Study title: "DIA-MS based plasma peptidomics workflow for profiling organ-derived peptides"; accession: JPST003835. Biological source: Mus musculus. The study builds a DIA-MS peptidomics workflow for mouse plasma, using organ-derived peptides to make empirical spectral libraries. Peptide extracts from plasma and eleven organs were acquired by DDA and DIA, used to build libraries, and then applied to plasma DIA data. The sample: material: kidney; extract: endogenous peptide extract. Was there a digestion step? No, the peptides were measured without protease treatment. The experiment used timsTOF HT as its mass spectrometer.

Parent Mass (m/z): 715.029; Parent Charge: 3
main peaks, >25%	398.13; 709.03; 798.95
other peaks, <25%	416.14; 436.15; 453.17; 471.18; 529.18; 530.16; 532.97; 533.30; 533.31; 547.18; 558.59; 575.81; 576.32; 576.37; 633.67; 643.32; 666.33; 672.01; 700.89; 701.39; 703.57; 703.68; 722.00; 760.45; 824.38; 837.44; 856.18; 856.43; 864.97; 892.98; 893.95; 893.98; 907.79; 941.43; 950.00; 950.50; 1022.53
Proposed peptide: EDNGMPVHLKGGASDALLYR
Match confidence: 90%
Mods: none
Molecular formula: C92H147N27O30S
Cleavages seen: 9 of 19
From protein: Cytochrome c oxidase subunit 7A2, mitochondrial (Cox7a2, P48771)
Position in protein: 37-56
Protein's organism: Mus musculus
Precursor neutral mass: 2142.065 Da
Order not shown by the fragments: P6-V7, H8-L9, G11-A13, S14-R20
Marked peaks: 709.03 is parent-18(3+), 798.95 is y15(2+), 398.13 is b4-18, 701.39 is y13(2+) 13C, 633.67 is y18(3+), 416.14 is b4, 529.18 is b5-18, 950.50 is y18(2+) 13C, 547.18 is b5, 576.32 is y11(2+) 13C, 892.98 is y17(2+), 672.01 is y19(3+), 700.89 is y13(2+), 530.16 is b5-17, 1022.53 is y10, 837.44 is y7, 950.00 is y18(2+), 575.81 is y11(2+)